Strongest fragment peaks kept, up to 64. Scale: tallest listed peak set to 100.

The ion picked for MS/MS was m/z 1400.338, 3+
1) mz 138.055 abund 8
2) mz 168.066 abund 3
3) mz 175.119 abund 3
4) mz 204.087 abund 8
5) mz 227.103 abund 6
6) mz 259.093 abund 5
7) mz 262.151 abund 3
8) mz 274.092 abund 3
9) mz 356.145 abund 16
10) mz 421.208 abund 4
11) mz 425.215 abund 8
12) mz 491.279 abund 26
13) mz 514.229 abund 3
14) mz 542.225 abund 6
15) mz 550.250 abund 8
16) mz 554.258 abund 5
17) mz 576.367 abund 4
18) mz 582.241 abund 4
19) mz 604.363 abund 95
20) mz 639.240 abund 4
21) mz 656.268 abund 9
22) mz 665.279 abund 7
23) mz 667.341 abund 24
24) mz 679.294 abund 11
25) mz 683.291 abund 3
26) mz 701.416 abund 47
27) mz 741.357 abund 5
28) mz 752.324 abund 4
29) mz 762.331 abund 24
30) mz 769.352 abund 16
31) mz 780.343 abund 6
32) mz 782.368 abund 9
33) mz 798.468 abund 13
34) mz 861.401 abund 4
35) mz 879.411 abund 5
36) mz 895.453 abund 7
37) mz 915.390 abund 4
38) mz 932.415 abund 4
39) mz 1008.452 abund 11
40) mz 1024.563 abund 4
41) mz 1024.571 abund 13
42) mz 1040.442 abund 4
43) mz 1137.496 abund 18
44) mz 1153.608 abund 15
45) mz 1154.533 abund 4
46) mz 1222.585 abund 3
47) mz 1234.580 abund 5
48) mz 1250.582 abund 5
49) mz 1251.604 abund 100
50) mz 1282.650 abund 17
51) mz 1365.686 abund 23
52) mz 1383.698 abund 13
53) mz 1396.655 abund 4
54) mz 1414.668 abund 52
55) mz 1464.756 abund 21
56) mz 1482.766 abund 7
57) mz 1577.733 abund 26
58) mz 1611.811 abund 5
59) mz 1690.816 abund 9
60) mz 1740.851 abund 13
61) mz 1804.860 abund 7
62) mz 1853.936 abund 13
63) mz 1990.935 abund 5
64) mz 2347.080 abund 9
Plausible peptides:
- (tmtpro)-ADLPPPEEETVEEIPEEWNLYYPMQLDLEYSR - 99%
Mods: a TMTpro tag on the N-terminus; Molecular formula: C184[13C]7H281N39[15N]2O63S; Intensity explained: 81%; Cleavages seen: 25 of 31; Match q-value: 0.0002; Source protein: Evolutionarily conserved signaling intermediate in Toll pathway, mitochondrial (Ecsit, Q5XIC2); Precursor neutral mass: 4197.992 Da; Residues whose order the peaks leave open: A1-D2, P6-E7, P15-E17, P23-Q25
Fragment annotation:
- y1, 175.12
- y2, 262.15
- y3, 425.22
- y4, 554.26
- y5, 667.34
- y6, 782.37
- y7, 895.45
- y10, 1251.60
- y11, 1414.67
- y12, 1577.73
- y13, 1690.82
- y14, 1804.86
- y15, 1990.94
- b2, 491.28
- b3, 604.36
- b4, 701.42
- b5, 798.47
- b7, 1024.56
- b8, 1153.61
- b9, 1282.65
- b10, 1383.70
- b11, 1482.77
- b12, 1611.81
- b13, 1740.85
- b14, 1853.94
- y10-NH3, 1234.58
- y11-H2O, 1396.66
- b10-H2O, 1365.69
- b11-H2O, 1464.76
- a3, 576.37
- internal-PE, 227.10
- internal-EE, 259.09
- internal-PEE, 356.15
- internal-PPPE, 421.21
- internal-PEEW, 542.23
- internal-PPPEE, 550.25
- internal-PPEEE, 582.24
- internal-PEEWN, 656.27
- internal-PPPEEE, 679.29
- internal-PPEEET, 683.29
- internal-PEEWNL, 769.35

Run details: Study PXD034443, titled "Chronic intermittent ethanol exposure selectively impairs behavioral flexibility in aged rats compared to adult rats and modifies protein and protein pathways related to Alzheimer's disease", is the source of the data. Source organism: Rattus norvegicus. Recorded for this sample: material: hippocampus; time: young adult (8 weeks old at start); tmt mix: ethanol gavage and water gavage rats; fraction: 11. Proteins were digested with trypsin. The experiment used Q Exactive HF as its mass spectrometer.